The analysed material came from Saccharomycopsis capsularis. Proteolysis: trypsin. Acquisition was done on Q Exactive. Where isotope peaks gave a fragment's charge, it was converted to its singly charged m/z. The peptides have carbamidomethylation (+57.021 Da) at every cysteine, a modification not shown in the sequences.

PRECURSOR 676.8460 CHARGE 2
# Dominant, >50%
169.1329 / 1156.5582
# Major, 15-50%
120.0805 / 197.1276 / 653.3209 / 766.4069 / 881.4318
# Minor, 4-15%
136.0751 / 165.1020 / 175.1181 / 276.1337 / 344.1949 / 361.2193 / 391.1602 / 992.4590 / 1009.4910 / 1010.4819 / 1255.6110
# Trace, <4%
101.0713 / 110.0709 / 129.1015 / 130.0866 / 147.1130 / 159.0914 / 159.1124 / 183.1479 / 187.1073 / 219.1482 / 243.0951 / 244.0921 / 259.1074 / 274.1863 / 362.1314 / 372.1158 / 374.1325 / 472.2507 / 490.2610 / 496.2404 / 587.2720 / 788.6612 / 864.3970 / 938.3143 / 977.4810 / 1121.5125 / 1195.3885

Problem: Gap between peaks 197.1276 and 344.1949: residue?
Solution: The separation is 147.0673, consistent with phenylalanine (F) at residue mass 147.0684.

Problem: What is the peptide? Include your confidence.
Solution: PVFQDLYESVR
Posterior probability: 0.99

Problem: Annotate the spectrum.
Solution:
y1	175.12
y2	274.19
y3	361.22
y4	490.26
y5	653.32
y6	766.41
y7	881.43
y8	1009.49
y9	1156.56
b2	197.13
b3	344.19
b4	472.25
b8	992.46
y7-NH3	864.40
y8-H2O++	496.24
a2	169.13
internal-SV-CO	159.11
internal-SV	187.11
internal-QD	244.09
internal-FQ	276.13
internal-FQD	391.16
Q immonium	101.07
F immonium	120.08
Y immonium	136.08

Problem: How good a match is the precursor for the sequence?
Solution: Against the calculated m/z of 676.8459, the error is +0.2 ppm.